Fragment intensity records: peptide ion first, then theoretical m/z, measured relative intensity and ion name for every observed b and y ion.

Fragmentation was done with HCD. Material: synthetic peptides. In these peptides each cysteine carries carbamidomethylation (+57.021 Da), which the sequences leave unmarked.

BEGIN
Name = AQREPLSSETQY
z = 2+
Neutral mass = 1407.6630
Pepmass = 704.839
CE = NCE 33
182.081:19 (y1)
200.103:7 (b2)
310.140:17 (y2)
348.195:5 (b6 2+)
356.204:20 (b3)
391.711:7 (b7 2+)
411.187:7 (y3)
435.227:7 (b8 2+)
485.247:40 (b4)
499.749:10 (b9 2+)
550.273:15 (b10 2+)
582.299:9 (b5)
605.291:6 (y10 2+)
614.302:3 (b11 2+)
695.383:77 (b6)
782.416:54 (b7)
869.448:37 (b8)
924.431:3 (y8)
998.490:100 (b9)
1099.538:36 (b10)
1209.575:6 (y10)
1227.596:8 (b11)
END

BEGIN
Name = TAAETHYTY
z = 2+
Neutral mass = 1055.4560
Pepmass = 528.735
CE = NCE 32
173.092:100 (b2)
182.081:25 (y1)
244.129:11 (b3)
283.129:11 (y2)
306.143:1 (b6 2+)
373.172:2 (b4)
387.674:2 (b7 2+)
407.174:1 (y6 2+)
438.198:1 (b8 2+)
442.693:1 (y7 2+)
446.192:2 (y3)
474.219:1 (b5)
583.251:17 (y4)
611.278:8 (b6)
684.299:18 (y5)
774.342:12 (b7)
813.341:14 (y6)
875.389:5 (b8)
884.378:61 (y7)
955.416:13 (y8)
END

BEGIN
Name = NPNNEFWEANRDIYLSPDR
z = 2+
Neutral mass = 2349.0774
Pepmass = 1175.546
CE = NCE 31
175.119:100 (y1)
212.103:7 (b2)
326.146:6 (b3)
387.199:19 (y3)
440.189:5 (b4)
474.231:25 (y4)
569.231:12 (b5)
587.315:6 (y5)
660.339:8 (y11 2+)
716.300:7 (b6)
750.378:13 (y6)
817.900:5 (y13 2+)
863.462:62 (y7)
891.434:44 (y14 2+)
902.379:5 (b7)
955.955:9 (y15 2+)
978.489:11 (y8)
1012.977:15 (y16 2+)
1069.998:48 (y17 2+)
1118.525:17 (y18 2+)
1319.670:7 (y11)
1372.603:7 (b11)
1487.630:38 (b12)
1763.777:6 (b14)
1876.861:8 (b15)
END